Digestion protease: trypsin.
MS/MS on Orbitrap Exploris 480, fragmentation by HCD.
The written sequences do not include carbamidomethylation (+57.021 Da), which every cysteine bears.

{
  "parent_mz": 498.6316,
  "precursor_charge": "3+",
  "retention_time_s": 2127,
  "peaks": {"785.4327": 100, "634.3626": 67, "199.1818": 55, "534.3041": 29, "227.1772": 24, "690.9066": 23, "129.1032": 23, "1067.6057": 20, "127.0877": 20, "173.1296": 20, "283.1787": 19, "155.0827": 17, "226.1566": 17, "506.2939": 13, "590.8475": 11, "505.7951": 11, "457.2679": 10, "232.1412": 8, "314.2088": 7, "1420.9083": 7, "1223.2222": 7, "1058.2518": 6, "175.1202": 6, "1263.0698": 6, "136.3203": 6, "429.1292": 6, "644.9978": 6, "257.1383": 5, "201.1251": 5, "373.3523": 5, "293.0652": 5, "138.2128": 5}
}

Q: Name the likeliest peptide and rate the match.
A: ILSIGPKPSGQLAGR
Confidence: 0.99

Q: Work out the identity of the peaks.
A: 127.0877 [internal GP-CO], 155.0827 [internal GP], 173.1296 [internal LS-CO], 175.1202 [y1], 199.1818 [a2], 201.1251 [internal LS], 226.1566 [internal PK], 227.1772 [b2], 232.1412 [y2], 283.1787 [internal GPK], 314.2088 [b3], 457.2679 [y9^2], 505.7951 [y10^2], 506.2939 [y10^2+i], 534.3041 [y11^2], 590.8475 [y12^2], 634.3626 [y13^2], 690.9066 [y14^2], 785.4327 [y8], 1067.6057 [y11]

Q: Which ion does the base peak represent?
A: For m/z 785.4327, the assignment is y8: the last 8 residues (PSGQLAGR), charge 1+.